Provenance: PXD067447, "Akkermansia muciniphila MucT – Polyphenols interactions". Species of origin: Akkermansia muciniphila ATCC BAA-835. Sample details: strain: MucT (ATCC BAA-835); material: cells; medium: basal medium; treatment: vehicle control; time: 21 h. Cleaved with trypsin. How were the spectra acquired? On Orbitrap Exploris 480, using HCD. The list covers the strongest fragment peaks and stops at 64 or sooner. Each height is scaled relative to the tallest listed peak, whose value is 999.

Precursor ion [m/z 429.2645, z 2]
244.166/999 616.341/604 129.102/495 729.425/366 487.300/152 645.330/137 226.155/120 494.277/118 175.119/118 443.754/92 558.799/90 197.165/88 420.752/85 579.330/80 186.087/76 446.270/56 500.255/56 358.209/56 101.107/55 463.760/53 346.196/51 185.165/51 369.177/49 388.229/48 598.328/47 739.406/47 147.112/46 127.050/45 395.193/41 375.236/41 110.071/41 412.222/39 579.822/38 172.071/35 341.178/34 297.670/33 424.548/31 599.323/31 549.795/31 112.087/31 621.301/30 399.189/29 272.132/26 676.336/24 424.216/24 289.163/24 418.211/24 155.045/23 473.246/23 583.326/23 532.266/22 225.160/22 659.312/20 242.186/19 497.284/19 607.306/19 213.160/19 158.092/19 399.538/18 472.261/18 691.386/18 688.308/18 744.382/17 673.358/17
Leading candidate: KIEVVNR
Estimated confidence: 0.99
Mass error: +1.6 ppm
Share of listed intensity explained: 31%
Bond coverage: 6 of 6
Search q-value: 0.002
From protein: Large ribosomal subunit protein bL19 (rplS, B2UM93)
Species: Akkermansia muciniphila
Measured neutral mass: 856.514 Da
Cleavage: one end was not made by the enzyme
Fragment assignments: a1 101.107, imm R-NH3 112.087, y1-NH3 158.092, y1 175.119, b2-NH3 225.160, b2 242.186, y2-NH3 272.132, y2 289.163, y3 388.229, precursor-NH3 2+ 420.752, y4 487.300, y5-H2O 598.328, y5 616.341, y6 729.425